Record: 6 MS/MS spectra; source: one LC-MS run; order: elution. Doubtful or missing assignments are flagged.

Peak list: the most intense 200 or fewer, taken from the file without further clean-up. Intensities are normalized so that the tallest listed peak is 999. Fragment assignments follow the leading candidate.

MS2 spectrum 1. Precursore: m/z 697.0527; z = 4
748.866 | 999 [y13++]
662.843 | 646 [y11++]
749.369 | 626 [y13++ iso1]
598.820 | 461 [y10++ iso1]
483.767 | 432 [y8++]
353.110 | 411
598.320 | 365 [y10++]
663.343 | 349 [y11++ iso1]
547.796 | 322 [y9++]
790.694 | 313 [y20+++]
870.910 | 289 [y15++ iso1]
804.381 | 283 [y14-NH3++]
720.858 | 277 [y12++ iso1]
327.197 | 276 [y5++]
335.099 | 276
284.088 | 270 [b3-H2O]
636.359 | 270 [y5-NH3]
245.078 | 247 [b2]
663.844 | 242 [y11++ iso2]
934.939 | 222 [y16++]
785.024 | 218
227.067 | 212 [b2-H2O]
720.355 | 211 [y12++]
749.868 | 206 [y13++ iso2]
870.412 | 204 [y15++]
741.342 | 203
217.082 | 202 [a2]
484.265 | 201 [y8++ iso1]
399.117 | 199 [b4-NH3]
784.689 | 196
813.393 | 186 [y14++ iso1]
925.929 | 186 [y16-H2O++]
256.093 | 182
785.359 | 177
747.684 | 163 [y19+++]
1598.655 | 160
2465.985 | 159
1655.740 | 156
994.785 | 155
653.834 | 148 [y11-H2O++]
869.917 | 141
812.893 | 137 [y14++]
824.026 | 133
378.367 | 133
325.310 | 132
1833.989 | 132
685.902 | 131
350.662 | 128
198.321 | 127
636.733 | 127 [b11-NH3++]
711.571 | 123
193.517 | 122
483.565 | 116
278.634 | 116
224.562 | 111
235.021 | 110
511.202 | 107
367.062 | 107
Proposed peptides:
#1 EDGNEEDKEN(deam)QGDETQGQQPPQRR - low, 60%
#2 EDGN(deam)EEDKENQGDETQGQQPPQRR - very low, 35%
Precursor neutral mass: 2784.182 Da

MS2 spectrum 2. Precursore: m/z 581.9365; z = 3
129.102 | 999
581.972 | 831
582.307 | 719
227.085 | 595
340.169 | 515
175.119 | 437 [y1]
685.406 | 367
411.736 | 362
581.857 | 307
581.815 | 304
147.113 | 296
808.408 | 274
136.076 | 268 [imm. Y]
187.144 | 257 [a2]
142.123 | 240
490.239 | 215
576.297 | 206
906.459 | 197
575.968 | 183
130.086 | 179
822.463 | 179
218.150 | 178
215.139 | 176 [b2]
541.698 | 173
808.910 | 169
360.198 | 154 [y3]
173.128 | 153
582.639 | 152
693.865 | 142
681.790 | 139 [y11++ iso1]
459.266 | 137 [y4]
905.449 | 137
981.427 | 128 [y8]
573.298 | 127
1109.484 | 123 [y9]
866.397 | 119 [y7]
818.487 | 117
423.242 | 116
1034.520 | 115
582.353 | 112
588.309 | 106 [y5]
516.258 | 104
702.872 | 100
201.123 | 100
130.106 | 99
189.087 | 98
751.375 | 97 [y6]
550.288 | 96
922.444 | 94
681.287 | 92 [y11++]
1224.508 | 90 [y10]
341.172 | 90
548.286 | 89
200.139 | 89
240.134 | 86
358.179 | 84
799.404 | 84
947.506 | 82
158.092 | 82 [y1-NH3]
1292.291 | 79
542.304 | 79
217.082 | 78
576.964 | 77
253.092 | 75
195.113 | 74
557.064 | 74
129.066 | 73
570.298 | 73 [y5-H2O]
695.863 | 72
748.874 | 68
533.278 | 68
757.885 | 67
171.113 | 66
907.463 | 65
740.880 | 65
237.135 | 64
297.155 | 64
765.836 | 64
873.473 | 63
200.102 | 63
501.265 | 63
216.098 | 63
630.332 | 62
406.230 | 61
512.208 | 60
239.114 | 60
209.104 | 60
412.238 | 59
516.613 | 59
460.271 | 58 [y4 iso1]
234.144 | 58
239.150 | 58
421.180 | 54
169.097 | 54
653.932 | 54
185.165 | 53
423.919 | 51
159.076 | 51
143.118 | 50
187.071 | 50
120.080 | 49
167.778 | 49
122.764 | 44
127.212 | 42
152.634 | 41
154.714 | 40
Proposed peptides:
#1 ITPAHDQN(deam)DYEVGQR - very high, 99%
Formula: C73H110N22O28
Precursor neutral mass: 1742.788 Da
Stretches of unproven order: I1-T2, P3-A4, G13-Q14

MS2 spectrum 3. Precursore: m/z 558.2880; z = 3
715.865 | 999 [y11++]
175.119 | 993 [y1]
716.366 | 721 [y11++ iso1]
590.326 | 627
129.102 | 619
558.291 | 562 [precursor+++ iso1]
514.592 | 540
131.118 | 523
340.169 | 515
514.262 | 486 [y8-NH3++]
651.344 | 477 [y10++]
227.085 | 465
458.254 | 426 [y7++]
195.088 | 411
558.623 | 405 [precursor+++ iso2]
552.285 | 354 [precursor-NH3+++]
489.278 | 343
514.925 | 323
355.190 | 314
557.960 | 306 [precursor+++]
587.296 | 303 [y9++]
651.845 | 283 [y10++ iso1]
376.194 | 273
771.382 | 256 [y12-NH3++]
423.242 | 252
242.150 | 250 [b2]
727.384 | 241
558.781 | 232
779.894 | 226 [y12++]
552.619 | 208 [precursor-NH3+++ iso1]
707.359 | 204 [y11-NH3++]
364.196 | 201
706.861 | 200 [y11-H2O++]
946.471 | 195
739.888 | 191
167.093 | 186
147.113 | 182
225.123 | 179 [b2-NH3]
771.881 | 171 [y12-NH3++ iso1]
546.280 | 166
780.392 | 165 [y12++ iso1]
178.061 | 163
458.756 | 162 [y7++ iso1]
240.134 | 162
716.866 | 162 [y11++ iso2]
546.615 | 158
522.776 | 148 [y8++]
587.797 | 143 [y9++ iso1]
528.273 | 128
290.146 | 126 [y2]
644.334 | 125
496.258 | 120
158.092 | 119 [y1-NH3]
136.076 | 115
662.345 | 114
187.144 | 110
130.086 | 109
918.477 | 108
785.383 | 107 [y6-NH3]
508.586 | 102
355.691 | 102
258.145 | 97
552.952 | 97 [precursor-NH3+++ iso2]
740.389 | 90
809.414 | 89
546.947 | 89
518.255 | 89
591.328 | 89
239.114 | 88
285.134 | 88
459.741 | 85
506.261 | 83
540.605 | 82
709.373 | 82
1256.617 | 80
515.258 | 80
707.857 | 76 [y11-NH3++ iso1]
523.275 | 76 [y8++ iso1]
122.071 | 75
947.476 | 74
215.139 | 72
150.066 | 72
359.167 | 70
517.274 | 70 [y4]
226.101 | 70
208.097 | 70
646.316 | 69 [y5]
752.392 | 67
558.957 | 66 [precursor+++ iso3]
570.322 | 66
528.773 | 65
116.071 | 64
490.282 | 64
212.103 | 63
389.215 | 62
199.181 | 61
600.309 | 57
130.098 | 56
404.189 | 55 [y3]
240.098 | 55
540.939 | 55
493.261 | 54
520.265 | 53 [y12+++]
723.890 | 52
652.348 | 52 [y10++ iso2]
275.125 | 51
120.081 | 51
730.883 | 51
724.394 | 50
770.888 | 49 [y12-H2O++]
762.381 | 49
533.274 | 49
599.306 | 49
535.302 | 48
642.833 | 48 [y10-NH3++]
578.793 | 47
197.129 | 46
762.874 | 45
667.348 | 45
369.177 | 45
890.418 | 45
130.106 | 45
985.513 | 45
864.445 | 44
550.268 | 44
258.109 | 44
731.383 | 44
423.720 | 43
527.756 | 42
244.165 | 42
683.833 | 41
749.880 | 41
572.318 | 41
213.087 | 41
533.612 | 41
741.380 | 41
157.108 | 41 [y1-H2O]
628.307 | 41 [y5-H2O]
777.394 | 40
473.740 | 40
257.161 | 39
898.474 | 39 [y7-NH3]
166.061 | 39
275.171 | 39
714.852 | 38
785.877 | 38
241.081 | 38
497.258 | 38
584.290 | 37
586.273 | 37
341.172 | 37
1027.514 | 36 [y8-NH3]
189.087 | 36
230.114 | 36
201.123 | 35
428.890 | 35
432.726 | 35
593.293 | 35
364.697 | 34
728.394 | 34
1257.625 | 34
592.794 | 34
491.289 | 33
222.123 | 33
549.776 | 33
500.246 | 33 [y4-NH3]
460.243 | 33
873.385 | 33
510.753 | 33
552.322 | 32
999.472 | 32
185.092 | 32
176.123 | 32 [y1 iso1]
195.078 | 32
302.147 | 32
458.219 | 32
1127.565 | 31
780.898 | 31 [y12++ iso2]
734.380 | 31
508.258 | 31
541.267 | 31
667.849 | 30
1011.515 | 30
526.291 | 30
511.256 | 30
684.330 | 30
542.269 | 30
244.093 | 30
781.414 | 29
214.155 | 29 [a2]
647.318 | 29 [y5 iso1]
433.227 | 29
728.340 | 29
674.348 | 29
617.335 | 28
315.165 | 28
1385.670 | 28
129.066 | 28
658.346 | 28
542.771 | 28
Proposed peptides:
#1 LQEKEELRELNDR with an M+1 precursor - moderate, 80%
#2 LQ(deam)EKEELRELNDR - very low, 5%
Precursor neutral mass: 1671.842 Da (M+1 peak)

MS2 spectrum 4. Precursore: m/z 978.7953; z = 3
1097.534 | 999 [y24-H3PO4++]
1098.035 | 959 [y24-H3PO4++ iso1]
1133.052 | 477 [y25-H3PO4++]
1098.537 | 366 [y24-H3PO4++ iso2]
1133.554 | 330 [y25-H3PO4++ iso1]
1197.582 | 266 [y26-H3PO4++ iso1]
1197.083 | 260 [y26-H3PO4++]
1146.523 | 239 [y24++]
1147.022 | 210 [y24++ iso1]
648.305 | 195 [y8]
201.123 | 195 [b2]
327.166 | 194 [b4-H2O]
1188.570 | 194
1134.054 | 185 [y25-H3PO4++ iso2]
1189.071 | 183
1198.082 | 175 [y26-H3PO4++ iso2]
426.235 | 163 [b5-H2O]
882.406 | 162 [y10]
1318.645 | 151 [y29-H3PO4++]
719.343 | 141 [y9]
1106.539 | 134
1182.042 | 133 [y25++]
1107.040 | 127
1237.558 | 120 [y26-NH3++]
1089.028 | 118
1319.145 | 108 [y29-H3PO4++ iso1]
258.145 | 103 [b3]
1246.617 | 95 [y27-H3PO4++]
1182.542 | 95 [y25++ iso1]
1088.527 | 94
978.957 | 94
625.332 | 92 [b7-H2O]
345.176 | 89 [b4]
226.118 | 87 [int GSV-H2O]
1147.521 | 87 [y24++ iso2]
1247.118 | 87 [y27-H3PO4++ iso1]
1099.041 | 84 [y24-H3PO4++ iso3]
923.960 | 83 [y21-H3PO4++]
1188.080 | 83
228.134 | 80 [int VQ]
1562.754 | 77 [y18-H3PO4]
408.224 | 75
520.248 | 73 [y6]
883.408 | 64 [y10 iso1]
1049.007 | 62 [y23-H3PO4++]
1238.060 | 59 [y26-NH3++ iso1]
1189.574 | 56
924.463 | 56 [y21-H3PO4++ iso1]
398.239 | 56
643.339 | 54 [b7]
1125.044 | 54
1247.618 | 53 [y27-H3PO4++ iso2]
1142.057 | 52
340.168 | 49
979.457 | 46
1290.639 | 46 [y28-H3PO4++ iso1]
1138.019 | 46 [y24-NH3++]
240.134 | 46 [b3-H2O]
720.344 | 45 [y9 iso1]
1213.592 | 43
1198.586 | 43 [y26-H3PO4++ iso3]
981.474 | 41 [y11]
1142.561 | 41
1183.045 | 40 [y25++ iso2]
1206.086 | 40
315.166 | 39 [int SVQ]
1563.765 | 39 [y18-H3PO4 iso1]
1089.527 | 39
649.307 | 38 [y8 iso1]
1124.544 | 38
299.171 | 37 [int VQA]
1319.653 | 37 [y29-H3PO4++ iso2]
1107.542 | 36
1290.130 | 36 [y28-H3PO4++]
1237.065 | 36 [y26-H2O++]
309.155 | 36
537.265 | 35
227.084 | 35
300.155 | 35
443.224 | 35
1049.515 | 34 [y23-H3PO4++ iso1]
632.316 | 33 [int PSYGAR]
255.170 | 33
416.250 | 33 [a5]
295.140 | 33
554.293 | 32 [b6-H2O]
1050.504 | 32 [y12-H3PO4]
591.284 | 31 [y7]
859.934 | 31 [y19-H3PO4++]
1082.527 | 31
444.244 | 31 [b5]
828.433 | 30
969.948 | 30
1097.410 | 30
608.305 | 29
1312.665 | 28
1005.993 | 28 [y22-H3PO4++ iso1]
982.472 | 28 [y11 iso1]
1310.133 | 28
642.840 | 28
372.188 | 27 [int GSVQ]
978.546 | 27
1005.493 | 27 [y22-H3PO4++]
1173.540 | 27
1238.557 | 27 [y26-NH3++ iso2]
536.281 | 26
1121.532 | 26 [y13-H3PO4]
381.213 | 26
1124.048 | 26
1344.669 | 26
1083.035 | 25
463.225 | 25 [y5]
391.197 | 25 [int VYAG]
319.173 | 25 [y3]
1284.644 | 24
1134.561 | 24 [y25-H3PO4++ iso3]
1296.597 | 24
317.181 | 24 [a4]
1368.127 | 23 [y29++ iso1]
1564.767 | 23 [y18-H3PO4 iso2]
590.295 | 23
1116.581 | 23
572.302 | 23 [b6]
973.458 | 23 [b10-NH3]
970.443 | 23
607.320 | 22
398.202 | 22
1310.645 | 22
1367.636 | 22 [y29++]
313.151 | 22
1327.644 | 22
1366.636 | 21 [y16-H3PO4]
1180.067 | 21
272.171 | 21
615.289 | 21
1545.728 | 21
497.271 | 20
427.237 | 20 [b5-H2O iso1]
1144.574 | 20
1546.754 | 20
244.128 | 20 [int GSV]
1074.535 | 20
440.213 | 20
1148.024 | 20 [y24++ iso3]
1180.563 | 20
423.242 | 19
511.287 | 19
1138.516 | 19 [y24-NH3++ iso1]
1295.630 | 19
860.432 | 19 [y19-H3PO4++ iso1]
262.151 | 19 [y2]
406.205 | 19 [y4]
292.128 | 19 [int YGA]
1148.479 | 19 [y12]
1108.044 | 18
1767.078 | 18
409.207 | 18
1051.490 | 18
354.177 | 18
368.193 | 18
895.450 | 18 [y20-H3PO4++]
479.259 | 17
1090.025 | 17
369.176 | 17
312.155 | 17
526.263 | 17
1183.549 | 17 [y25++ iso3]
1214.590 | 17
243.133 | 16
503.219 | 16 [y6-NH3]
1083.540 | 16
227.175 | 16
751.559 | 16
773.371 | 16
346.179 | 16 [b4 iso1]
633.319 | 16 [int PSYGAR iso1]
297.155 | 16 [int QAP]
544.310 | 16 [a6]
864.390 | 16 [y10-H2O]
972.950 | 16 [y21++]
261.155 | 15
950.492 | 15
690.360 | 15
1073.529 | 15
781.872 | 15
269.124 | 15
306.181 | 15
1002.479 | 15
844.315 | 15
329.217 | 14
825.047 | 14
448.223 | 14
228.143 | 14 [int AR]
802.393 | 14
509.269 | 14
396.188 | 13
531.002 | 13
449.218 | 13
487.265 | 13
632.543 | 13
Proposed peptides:
#1 SLGSVQAPSYGARPVSSAAS(ph)VYAGAGGSGSR - high, 85%
#2 SLGSVQAPSYGARPVSS(ph)AASVYAGAGGSGSR - very low, 5%
#3 SLGSVQAPSYGARPVS(ph)SAASVYAGAGGSGSR - very low, 5%
Formula: C120H193N38O46P
Precursor neutral mass: 2933.364 Da
Stretches of unproven order: S1-L2, P8-Y10, G11-A19, S30-R31

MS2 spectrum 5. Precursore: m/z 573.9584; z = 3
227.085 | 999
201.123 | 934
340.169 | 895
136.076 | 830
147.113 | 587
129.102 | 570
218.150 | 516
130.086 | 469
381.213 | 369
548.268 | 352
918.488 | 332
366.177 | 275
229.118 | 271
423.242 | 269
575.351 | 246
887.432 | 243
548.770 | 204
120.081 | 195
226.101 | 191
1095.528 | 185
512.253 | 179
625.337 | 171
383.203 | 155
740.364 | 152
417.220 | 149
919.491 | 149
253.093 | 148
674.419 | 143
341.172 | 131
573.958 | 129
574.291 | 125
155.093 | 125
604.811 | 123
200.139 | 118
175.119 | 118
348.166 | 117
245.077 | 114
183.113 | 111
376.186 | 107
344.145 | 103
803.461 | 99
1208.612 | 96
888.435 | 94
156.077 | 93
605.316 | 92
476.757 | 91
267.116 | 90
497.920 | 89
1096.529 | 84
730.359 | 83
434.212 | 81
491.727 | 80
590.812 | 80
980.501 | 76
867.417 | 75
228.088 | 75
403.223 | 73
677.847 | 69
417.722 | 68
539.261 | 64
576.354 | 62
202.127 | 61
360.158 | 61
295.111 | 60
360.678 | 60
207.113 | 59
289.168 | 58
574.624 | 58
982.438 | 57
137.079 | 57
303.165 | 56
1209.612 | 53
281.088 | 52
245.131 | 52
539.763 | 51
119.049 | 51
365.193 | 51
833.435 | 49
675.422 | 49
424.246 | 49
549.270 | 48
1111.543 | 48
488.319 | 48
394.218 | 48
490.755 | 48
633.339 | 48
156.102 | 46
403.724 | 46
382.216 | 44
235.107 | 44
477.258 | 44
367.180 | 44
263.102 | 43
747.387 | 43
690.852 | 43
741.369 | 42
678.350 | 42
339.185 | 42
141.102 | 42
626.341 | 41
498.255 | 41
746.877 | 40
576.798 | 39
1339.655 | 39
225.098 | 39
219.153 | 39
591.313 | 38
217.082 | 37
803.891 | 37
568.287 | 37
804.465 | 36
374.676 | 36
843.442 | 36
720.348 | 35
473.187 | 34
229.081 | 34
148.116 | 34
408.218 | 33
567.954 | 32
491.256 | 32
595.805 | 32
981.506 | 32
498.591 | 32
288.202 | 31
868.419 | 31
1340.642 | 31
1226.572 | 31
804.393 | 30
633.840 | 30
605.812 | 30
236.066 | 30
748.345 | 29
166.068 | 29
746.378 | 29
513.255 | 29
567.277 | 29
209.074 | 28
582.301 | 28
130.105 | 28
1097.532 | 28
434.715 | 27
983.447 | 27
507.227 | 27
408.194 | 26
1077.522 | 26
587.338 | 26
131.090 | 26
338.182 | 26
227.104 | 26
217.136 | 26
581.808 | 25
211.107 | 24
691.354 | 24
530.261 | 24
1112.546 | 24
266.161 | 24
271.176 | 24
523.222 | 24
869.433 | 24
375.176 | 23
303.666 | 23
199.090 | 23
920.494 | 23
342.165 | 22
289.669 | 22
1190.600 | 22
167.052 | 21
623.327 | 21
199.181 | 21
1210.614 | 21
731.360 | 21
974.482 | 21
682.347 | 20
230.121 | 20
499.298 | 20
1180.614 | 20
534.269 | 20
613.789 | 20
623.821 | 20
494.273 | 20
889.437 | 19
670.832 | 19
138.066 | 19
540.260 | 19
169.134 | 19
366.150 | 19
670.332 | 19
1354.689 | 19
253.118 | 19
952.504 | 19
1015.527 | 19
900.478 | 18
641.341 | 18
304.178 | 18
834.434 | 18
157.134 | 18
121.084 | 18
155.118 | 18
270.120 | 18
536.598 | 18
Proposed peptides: no confident match
Precursor neutral mass: 1718.853 Da

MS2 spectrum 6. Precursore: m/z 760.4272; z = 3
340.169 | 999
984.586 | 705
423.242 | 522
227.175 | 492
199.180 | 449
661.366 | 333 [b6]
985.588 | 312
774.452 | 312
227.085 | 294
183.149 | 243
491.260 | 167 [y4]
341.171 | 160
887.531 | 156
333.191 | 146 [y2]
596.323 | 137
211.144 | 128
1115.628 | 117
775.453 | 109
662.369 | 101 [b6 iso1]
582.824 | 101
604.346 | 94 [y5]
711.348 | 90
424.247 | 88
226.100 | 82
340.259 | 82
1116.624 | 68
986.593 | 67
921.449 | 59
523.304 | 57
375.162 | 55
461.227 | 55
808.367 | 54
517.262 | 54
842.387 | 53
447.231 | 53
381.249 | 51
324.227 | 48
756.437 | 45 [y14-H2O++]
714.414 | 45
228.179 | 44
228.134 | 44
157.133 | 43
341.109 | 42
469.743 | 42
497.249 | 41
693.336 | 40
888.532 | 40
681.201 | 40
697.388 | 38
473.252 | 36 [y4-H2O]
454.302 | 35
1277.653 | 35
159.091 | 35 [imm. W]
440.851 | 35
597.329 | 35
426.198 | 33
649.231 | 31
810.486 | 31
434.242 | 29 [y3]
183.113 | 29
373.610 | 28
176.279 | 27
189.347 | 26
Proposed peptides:
#1 ATFVELSTKAKMPIVGLGTWK with an M+2 precursor - low, 60%
Precursor neutral mass: 2278.260 Da (M+2 peak)

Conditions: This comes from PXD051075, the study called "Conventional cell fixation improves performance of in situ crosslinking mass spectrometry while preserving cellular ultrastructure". Organisms in this study: Escherichia coli and Homo sapiens. Experimental condition: strain: A549; material: cells; treatment: 4% formaldehyde fixation + 0.1% Triton X-100 permeabilization; dose: 1 mM labeling reagent; time: 30 min labeling; medium: Ham's F-12K with 10% FBS. Protease used: trypsin. Setup: Orbitrap Eclipse, HCD.